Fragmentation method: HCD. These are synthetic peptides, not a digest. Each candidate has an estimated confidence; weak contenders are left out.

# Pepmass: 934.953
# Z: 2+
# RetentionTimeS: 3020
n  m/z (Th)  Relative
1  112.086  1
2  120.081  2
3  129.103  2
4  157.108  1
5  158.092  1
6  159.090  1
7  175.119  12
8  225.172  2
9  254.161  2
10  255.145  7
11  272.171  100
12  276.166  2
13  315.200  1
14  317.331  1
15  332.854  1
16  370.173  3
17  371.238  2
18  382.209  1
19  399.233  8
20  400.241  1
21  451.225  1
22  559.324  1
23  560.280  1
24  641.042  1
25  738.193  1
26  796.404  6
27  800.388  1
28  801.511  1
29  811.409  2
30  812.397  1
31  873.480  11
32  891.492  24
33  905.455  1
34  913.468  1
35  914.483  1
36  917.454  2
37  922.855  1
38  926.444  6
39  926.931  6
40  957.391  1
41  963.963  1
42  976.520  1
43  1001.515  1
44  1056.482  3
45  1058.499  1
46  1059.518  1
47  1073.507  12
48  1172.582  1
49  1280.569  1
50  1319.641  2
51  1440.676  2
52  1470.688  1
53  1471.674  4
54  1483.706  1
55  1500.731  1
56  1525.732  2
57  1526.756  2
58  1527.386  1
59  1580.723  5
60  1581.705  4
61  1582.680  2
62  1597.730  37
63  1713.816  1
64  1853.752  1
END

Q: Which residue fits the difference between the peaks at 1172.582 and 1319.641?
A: That is a gap of 147.059, so it matches phenylalanine (F) (residue mass 147.068).

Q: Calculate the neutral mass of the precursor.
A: Take the m/z, subtract 1.00728, multiply what remains by 2, and you get 1867.891 Da.

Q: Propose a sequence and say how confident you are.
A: RIEPWEFDVFYDPR (99%)

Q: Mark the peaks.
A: y2 (272.17), b12 (1597.73), b8 (1073.51), y1 (175.12), b3 (399.23), y2-NH3 (255.15), y6 (796.40), p-NH3²⁺ (926.44), b12-NH3 (1580.72), y12-H2O (1581.71), b8-NH3 (1056.48), y3-NH3 (370.17), y2-H2O (254.16), b10 (1319.64), a3 (371.24), b6 (811.41), y12-NH3 (1582.68), F immonium (120.08), y1-NH3 (158.09), R-NH3 immonium (112.09), b3-NH3 (382.21), y11 (1470.69), b9 (1172.58), y1-H2O (157.11), y8 (1058.50), W immonium (159.09)

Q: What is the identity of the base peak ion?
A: The peak at m/z 272.171 is assigned to y2, which represents the last 2 residues (PR), charge 1+.

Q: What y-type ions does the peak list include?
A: y1, y2, y6, y8 and y11.

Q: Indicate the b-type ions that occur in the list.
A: b3, b6, b8, b9, b10 and b12.

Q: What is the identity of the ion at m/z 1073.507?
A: The peak at m/z 1073.507 is b8: the first 8 residues (RIEPWEFD), charge 1+.